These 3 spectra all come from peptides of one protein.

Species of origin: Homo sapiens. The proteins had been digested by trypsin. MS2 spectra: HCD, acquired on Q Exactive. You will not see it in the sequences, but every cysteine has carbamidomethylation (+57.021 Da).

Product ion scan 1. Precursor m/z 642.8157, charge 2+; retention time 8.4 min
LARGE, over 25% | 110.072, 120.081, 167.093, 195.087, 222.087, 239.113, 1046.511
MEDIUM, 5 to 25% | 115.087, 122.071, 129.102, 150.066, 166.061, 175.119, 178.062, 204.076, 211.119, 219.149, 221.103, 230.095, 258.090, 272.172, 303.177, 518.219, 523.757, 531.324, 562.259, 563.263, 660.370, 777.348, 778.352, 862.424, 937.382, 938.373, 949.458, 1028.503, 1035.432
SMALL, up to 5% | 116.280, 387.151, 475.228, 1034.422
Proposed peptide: THPSSDEGIVSR
Confidence in the match: 0.99
Alternative assignments: n/a
Labelled peaks: 175.12 -> y1, 531.32 -> y5, 660.37 -> y6, 862.42 -> y8, 949.46 -> y9, 475.23 -> y9^2+, 1046.51 -> y10, 523.76 -> y10^2+, 239.11 -> b2, 1028.50 -> y10-H2O, 221.10 -> b2-H2O, 211.12 -> a2, 387.15 -> int. PSSD, 110.07 -> imm H

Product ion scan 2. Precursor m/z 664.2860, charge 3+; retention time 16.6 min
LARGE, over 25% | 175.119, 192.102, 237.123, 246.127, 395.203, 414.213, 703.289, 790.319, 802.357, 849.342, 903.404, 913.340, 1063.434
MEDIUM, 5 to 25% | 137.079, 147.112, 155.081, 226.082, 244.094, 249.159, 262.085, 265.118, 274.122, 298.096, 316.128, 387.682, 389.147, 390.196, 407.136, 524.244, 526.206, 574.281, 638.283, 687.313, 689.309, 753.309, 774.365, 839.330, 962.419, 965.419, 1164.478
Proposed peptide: YLHCEVYLCDTM[Oxidation]NEK
Confidence in the match: 0.99
Alternative assignments: n/a
Labelled peaks: 147.11 -> y1, 390.20 -> y3, 638.28 -> y5, 753.31 -> y6, 913.34 -> y7, 414.21 -> b3, 703.29 -> b5, 802.36 -> b6, 965.42 -> b7, 574.28 -> y5-CH4SO, 689.31 -> y6-CH4SO, 962.42 -> y8-CH4SO, 849.34 -> b13-H2O^2+, 249.16 -> a2, 774.37 -> a6, 389.15 -> int. CEV, 526.21 -> int. HCEV

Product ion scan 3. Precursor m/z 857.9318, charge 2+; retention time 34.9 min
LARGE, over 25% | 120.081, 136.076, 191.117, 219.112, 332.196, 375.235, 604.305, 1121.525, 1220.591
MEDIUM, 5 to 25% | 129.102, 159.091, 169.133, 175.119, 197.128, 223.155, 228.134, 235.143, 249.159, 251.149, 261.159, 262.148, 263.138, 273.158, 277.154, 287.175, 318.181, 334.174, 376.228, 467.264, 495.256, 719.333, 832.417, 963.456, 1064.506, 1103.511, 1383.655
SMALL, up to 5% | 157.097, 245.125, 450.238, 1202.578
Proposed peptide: AFLYVGTMLDGGDLSR
Confidence in the match: 0.99
Alternative assignments: n/a
Labelled peaks: 175.12 -> y1, 262.15 -> y2, 375.24 -> y3, 604.31 -> y6, 719.33 -> y7, 832.42 -> y8, 963.46 -> y9, 1064.51 -> y10, 1121.53 -> y11, 1220.59 -> y12, 1383.66 -> y13, 219.11 -> b2, 332.20 -> b3, 495.26 -> b4, 245.13 -> y2-NH3, 1103.51 -> y11-H2O, 1202.58 -> y12-H2O, 191.12 -> a2, 467.26 -> a4, 129.10 -> int. VG-CO, 157.10 -> int. VG, 235.14 -> int. YV-CO, 249.16 -> int. LY-CO, 261.16 -> int. FL, 263.14 -> int. YV, 277.15 -> int. LY, 120.08 -> imm F, 136.08 -> imm Y

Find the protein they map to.
Uromodulin (UMOD, P07911).

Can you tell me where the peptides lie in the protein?
THPSSDEGIVSR (234-245), AFLYVGTMLDGGDLSR (483-498), YLHCEVYLCDTMNEK (563-577).

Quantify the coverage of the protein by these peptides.
Coverage: 43 of 640 residues, 7%.